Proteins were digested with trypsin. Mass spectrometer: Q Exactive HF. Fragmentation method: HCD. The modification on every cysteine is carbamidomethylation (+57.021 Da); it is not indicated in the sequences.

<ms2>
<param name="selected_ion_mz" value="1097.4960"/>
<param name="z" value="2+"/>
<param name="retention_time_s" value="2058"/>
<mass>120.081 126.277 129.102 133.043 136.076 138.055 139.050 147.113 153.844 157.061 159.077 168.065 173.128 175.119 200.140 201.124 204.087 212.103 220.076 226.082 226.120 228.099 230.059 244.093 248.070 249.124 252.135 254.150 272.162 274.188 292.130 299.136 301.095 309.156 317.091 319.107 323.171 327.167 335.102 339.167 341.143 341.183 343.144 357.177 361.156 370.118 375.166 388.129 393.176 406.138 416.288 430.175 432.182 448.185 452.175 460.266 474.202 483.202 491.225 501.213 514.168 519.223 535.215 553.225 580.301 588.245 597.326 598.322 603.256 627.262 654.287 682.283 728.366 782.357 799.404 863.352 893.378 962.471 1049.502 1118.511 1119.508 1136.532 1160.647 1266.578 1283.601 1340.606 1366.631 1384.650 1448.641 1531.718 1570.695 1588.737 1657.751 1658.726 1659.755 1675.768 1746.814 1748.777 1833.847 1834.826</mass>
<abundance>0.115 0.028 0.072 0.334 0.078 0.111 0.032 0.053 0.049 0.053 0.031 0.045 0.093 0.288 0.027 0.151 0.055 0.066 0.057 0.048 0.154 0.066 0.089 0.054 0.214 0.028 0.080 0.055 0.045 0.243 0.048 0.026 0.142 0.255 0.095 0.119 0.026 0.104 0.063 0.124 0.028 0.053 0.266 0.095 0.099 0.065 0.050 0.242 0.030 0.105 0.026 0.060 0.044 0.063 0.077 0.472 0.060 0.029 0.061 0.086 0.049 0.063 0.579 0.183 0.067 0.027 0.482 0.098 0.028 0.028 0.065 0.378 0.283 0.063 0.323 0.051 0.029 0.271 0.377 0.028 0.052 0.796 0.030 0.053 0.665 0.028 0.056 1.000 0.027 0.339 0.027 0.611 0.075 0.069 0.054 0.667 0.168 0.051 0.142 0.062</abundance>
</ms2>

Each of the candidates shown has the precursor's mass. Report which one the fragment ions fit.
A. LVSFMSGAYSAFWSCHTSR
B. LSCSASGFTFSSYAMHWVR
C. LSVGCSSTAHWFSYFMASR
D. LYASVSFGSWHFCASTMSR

LSCSASGFTFSSYAMHWVR, listed as B. Matched b and y ions per candidate: 1 for A, 20 for B, 2 for C and 1 for D.

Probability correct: 0.99
Peaks accounted for: y11 = 1384.650, y9 = 1136.532, y14 = 1675.768, y10 = 1283.601, y13 = 1588.737, y4 = 597.326, y3 = 460.266, y8 = 1049.502, y12 = 1531.718, C(cam) immonium = 133.043, y6 = 799.404, y1 = 175.119, y5 = 728.366, y7 = 962.471, b3-H2O = 343.144, y2 = 274.188, internal SC = 248.070, y15 = 1746.814, b2 = 201.124, internal CSA-H2O = 301.095, y16 = 1833.847, internal CSA = 319.107, F immonium = 120.081, internal SCSA = 406.138, b3 = 361.156, internal SCS-H2O = 317.091, a2 = 173.128, internal SC-H2O = 230.059, b5-H2O = 501.213, Y immonium = 136.076, y14-H2O = 1657.751, y4-NH3 = 580.301, b5 = 519.223, internal SCS = 335.102, b4 = 448.185, a5 = 491.225, b4-H2O = 430.175, internal SC-CO = 220.076, y11-H2O = 1366.631, y10-NH3 = 1266.578, y9-NH3 = 1119.508, internal SGF = 292.130, internal SA = 159.077, internal SGFT = 393.176, b9-H2O = 893.378, internal FT = 249.124, y9-H2O = 1118.511, b6-H2O = 588.245